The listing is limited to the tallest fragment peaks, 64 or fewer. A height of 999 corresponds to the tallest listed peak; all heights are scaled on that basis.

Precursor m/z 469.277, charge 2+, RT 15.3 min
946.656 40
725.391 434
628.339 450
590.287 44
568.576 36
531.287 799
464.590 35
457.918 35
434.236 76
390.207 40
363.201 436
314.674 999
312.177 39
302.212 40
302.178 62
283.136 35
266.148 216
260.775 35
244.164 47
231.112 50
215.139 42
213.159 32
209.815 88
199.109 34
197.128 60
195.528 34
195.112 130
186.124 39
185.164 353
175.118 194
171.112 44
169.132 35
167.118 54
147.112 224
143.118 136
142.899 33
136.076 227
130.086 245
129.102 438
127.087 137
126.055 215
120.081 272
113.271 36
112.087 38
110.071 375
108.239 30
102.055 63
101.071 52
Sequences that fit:
1. IVPPPTASR (0.99)
Molecular formula: C42H72N12O12
Calculated monoisotopic mass: 936.5393 Da
Share of listed intensity explained: 58%
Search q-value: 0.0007
Protein: Catalase (PTTT1_LOCUS50403, A0A8J9X883)
Measured neutral mass: 936.539 Da
Order not fixed by the main ion series: I1-V2, T6-S8
Ions assigned:
946.656 40 <?>
725.391 434 <y7>
628.339 450 <y6>
590.287 44 <?>
568.576 36 <?>
531.287 799 <y5>
464.590 35 <?>
457.918 35 <?>
434.236 76 <y4>
390.207 40 <?>
363.201 436 <y7 2+>
314.674 999 <y6 2+>
312.177 39 <?>
302.212 40 <?>
302.178 62 <?>
283.136 35 <?>
266.148 216 <y5 2+>
260.775 35 <?>
244.164 47 <?>
231.112 50 <?>
215.139 42 <?>
213.159 32 <b2>
209.815 88 <?>
199.109 34 <internal PT>
197.128 60 <internal VP>
195.528 34 <?>
195.112 130 <internal PP>
186.124 39 <?>
185.164 353 <a2>
175.118 194 <y1>
171.112 44 <internal PT-CO>
169.132 35 <internal VP-CO>
167.118 54 <internal PP-CO>
147.112 224 <?>
143.118 136 <?>
142.899 33 <?>
136.076 227 <?>
130.086 245 <?>
129.102 438 <?>
127.087 137 <?>
126.055 215 <?>
120.081 272 <?>
113.271 36 <?>
112.087 38 <immonium R-NH3>
110.071 375 <?>
108.239 30 <?>
102.055 63 <?>
101.071 52 <?>

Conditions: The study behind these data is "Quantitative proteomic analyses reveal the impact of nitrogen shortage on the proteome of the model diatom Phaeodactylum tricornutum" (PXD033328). Sample organism: Phaeodactylum tricornutum. Conditions of this sample: strain: Pt1 CCMP2561; material: cells; time: 7 days. Cleavage enzyme: trypsin. Instrument = Q Exactive HF; fragmentation = HCD.